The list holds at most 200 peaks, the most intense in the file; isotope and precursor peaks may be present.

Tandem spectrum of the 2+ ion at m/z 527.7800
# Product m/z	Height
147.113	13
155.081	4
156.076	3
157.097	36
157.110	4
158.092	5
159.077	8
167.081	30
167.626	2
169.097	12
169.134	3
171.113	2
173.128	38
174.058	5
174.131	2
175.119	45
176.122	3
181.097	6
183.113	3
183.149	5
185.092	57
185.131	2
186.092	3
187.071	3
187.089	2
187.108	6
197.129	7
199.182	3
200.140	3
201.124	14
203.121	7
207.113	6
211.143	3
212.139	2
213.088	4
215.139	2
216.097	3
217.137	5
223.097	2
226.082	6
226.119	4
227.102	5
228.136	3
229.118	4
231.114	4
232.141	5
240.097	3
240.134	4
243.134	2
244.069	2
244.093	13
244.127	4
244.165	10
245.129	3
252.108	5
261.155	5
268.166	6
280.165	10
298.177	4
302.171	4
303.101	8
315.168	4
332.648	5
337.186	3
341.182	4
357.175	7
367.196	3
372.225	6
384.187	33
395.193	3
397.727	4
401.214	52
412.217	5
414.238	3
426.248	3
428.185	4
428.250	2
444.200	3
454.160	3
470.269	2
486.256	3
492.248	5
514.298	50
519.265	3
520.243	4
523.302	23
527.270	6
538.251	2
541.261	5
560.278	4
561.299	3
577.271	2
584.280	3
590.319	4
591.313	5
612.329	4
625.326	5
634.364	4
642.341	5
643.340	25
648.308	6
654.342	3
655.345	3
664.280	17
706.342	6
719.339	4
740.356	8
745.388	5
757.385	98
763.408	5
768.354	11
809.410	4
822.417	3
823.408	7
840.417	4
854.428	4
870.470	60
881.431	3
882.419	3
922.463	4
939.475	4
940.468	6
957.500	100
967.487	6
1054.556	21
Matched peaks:
175.119 → y1 +R
401.214 → y3 +PE
514.298 → y4 +I
643.340 → y5 +E
757.385 → y6 +N
870.470 → y7 +I
957.500 → y8 +S
185.092 → b2 +PS
298.177 → b3 +I
412.217 → b4 +N
541.261 → b5 +E
654.342 → b6 +I
157.110 → y1-H2O
158.092 → y1-NH3
384.187 → y3-NH3
625.326 → y5-H2O
740.356 → y6-NH3
940.468 → y8-NH3
167.081 → b2-H2O
280.165 → b3-H2O
395.193 → b4-NH3
157.097 → a2
519.265 → precursor-NH3++
1054.556 → precursor
173.128 → int SI-CO
183.113 → int SI-H2O
183.149 → int IP-CO
200.140 → int IN-CO
201.124 → int SI
211.143 → int IP
215.139 → int EI-CO
216.097 → int NE-CO
226.082 → int NE-H2O
227.102 → int PE
228.136 → int IN
243.134 → int EI
244.093 → int NE
315.168 → int SIN
357.175 → int INE
174.131 → int SI-CO isotope
176.122 → y1 isotope
Top candidate: PSINEIPER
Certainty: 0.99
Mods: none; Formula: C45H75N13O16; Theoretical neutral mass: 1053.5455 Da; Precursor error: -0.0 ppm; Explained intensity: 66%; Backbone bonds with an ion: 7 of 8; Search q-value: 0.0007; Protein match: Erbin (ERBIN, Q96RT1); Protein positions: 1147-1155; Protein's organism: Homo sapiens; Measured neutral mass: 1053.545 Da; Order taken from the database: P7-E8

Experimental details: Origin (species): Homo sapiens. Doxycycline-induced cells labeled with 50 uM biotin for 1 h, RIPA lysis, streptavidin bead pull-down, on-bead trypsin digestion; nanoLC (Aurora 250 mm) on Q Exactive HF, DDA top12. Sample details: material: cells; extract: streptavidin pull-down of biotinylated proteins. The digesting enzyme was trypsin. Source instrument: Q Exactive HF. Where isotope peaks gave a fragment's charge, it was converted to its singly charged m/z.